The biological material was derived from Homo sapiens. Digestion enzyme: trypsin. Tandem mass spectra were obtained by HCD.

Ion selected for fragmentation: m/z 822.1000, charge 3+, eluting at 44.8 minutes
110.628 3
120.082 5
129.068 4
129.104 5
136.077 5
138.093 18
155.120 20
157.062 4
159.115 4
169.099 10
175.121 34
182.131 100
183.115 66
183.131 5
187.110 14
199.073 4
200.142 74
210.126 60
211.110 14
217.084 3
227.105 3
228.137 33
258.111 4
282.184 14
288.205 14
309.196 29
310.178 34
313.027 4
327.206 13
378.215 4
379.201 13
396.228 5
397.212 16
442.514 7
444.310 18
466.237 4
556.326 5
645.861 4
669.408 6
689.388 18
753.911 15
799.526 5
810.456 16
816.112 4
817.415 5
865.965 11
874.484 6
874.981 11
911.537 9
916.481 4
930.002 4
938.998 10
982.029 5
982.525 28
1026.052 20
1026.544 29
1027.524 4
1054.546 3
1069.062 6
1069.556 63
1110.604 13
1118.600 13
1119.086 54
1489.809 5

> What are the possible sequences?
QVVSSSEQLQ(deam)SYQAEIIELRR (fairly high, 95%)

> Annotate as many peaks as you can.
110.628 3 none
120.082 5 none
129.068 4 none
129.104 5 none
136.077 5 immonium Y
138.093 18 none
155.120 20 none
157.062 4 none
159.115 4 internal VS-CO
169.099 10 internal VS-H2O
175.121 34 y1
182.131 100 none
183.115 66 none
183.131 5 none
187.110 14 internal VS
199.073 4 internal SE-H2O
200.142 74 a2
210.126 60 b2-H2O
211.110 14 b2-NH3
217.084 3 internal SE
227.105 3 none
228.137 33 b2
258.111 4 internal EQ
282.184 14 none
288.205 14 none
309.196 29 b3-H2O
310.178 34 b3-NH3
313.027 4 none
327.206 13 b3
378.215 4 none
379.201 13 none
396.228 5 b4-H2O
397.212 16 b4-NH3
442.514 7 none
444.310 18 y3
466.237 4 none
556.326 5 y4-NH3
645.861 4 y10 2+
669.408 6 y5-NH3
689.388 18 y11 2+
753.911 15 y12 2+
799.526 5 y6
810.456 16 y13 2+
816.112 4 prec-H2O 3+
817.415 5 none
865.965 11 y14-NH3 2+
874.484 6 y14 2+
874.981 11 y14 2+ isotope
911.537 9 y7-NH3
916.481 4 none
930.002 4 y15-H2O 2+
938.998 10 y15 2+
982.029 5 none
982.525 28 y16 2+
1026.052 20 y17 2+
1026.544 29 none
1027.524 4 none
1054.546 3 none
1069.062 6 none
1069.556 63 y18 2+
1110.604 13 none
1118.600 13 none
1119.086 54 y19 2+
1489.809 5 none

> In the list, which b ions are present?
b2 and b3.

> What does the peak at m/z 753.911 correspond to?
The peak at m/z 753.911 comes from y12 2+, that is, the last 12 residues (QSYQAEIIELRR), charge 2+.

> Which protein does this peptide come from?
Keratin, type I cuticular Ha1 (KRT31, Q15323), residues 257 to 277; the same sequence is also encoded elsewhere (other genes: 2).